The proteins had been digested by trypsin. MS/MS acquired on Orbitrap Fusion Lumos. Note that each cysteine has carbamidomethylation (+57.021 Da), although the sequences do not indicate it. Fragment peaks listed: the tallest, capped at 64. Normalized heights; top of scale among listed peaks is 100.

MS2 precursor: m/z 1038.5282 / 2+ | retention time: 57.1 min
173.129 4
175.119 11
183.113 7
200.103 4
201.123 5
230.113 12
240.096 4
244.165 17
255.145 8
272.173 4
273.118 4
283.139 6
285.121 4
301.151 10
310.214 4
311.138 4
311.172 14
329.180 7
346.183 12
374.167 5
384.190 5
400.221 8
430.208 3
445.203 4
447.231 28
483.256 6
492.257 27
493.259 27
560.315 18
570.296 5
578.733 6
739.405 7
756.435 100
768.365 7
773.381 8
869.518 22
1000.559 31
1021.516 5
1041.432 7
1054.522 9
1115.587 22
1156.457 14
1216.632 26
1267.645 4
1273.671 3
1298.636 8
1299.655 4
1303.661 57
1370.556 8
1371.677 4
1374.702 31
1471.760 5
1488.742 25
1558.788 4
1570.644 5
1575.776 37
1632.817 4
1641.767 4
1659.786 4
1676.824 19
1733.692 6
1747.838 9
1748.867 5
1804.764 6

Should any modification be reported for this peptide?
Nope.

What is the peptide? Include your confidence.
1. VTQATSNASTDMLPVITGNR | 99%

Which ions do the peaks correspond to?
175.119: y1
346.183: y3
447.231: y4
560.315: y5
756.435: y7
869.518: y8
1000.559: y9
1115.587: y10
1216.632: y11
1303.661: y12
1374.702: y13
1488.742: y14
1575.776: y15
1676.824: y16
201.123: b2
329.180: b3
400.221: b4
773.381: b8
430.208: y4-17
739.405: y7-17
1659.786: y16-17
183.113: b2-18
311.172: b3-18
483.256: b5-18
173.129: a2
200.103: QA internal
230.113: TQ internal
273.118: SNA internal
283.139: TQA-18 internal
301.151: TQA internal
310.214: LPV internal
374.167: ATSN internal